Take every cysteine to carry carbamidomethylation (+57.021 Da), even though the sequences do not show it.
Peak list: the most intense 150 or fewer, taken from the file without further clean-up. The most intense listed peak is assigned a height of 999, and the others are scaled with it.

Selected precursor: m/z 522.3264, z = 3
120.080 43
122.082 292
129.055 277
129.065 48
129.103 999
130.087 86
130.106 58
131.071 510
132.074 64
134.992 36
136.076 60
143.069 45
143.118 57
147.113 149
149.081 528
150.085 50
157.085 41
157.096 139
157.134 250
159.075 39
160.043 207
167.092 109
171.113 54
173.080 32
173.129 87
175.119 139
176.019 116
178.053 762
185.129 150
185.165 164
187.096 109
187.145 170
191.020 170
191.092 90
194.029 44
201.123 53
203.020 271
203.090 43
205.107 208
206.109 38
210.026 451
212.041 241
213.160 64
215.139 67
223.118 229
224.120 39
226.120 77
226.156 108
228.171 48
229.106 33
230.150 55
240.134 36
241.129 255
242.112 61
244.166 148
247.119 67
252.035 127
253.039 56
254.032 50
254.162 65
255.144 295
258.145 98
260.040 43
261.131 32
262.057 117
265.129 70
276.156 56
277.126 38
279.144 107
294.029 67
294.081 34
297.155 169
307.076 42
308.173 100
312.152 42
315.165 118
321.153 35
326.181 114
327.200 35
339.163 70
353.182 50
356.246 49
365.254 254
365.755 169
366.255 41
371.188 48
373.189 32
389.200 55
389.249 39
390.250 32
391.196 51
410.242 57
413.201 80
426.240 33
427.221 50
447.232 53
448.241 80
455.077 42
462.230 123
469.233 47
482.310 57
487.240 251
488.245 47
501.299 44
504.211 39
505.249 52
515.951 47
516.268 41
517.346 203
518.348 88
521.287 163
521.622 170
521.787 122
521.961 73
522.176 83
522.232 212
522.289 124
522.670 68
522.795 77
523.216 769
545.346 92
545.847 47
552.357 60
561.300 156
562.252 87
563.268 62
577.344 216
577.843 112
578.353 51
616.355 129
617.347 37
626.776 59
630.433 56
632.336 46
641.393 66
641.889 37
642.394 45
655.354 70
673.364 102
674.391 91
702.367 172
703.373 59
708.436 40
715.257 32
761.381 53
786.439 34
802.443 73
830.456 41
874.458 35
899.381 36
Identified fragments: 147.113 = y1+ +K; 244.166 = y2+ +P; 391.196 = y3+ +M(ox); 616.355 = y5+ +PK; 577.344 = y10++; 641.393 = y11++ +K; 185.129 = b2+ +AL; 708.436 = b7+; 129.103 = y1-H2O+; 130.087 = y1-NH3+; 226.156 = y2-H2O+; 373.189 = y3-H2O+; 545.346 = y10-CH4SO++; 157.134 = a2+; 130.106 = y1-H2O+ isotope; 545.847 = y10-CH4SO++ isotope; 577.843 = y10++ isotope; 641.889 = y11++ isotope; 642.394 = y11++ 2nd isotope
Likeliest peptide: ALVKPQAIKPKM(ox)PK
Reliability: 90%
Modifications: oxidation on M12
Monoisotopic mass: 1563.9535 Da
Precursor error: +2.5 ppm
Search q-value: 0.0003
Neutral mass: 1563.957 Da
Order not fixed by the main ion series: A1-L2, P5-A7, I8-K9, P10-K11

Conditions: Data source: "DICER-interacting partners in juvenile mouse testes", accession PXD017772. organism=Mus musculus. Conditions of this sample: material: testis lysate; time: 17-18 days postpartum; treatment: anti-DICER immunoprecipitation; extract: immunoprecipitate, on-bead trypsin digest. The digestion used trypsin. MS instrument: Q Exactive HF-X | fragmentation: HCD.